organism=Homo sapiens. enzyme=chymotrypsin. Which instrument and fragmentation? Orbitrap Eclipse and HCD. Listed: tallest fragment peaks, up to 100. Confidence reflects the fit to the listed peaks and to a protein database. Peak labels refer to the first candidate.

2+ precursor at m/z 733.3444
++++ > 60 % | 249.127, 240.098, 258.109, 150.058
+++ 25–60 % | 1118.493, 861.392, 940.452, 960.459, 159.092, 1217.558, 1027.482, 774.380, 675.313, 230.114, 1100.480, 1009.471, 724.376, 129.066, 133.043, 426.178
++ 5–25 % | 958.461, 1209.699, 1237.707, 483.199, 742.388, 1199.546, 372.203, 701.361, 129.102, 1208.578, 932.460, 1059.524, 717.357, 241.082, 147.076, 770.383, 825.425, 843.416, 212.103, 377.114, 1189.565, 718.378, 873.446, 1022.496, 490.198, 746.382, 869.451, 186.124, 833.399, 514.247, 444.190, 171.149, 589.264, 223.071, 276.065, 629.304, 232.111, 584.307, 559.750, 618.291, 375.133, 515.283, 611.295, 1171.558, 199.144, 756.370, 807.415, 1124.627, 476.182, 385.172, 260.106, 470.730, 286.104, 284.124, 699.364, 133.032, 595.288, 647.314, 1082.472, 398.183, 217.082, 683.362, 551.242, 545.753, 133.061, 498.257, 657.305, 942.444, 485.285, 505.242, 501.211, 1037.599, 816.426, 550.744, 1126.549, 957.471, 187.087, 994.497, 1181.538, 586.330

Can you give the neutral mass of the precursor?
1464.674 Da, found by subtracting 1.00728 from the m/z and multiplying the difference by 2.

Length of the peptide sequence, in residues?
Residue count: 12.

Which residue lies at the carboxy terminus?
Methionine (M).

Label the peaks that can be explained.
{"y1 +M": 150.058, "y2 +V": 249.127, "y9": 1022.496, "y10 +W": 1208.578, "b2 +EQ": 258.109, "b3 +W": 444.190, "b4 +G": 501.211, "b5 +K": 629.304, "b6 +L": 742.388, "b8 +TD": 958.461, "b9 +C(+57.02)": 1118.493, "b9²⁺": 559.750, "b10 +V": 1217.558, "b2-H2O": 240.098, "b2-NH3": 241.082, "b3-H2O": 426.178, "b4-H2O": 483.199, "b5-H2O": 611.295, "b6-H2O": 724.376, "b7-H2O": 825.425, "b8-H2O": 940.452, "b8-H2O²⁺": 470.730, "b9-H2O": 1100.480, "b9-H2O²⁺": 550.744, "b9-NH3²⁺": 551.242, "b10-H2O": 1199.546, "a2": 230.114, "a10": 1189.565, "internal-VV-CO": 171.149, "internal-GK": 186.124, "internal-VV": 199.144, "internal-TD": 217.082, "internal-C(+57.02)V-CO": 232.111, "internal-C(+57.02)V": 260.106, "internal-DC(+57.02)": 276.065, "internal-WGK": 372.203, "internal-DC(+57.02)V": 375.133, "internal-TDC(+57.02)": 377.114, "internal-TDC(+57.02)V": 476.182, "internal-WGKL": 485.285, "internal-LTDC(+57.02)": 490.198, "Imm-C(cam)": 133.043, "Imm-W": 159.092}

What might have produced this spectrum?
EQWGKLTDC(+57.02)VVM
How sure: 0.99

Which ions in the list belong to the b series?
b2, b3, b4, b5, b6, b8, b9 and b10.

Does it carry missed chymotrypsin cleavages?
Number missed: 2, directly after W3 and L6.

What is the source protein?
Heterogeneous nuclear ribonucleoproteins A2/B1 (HNRNPA2B1, P22626), residues 42 to 53.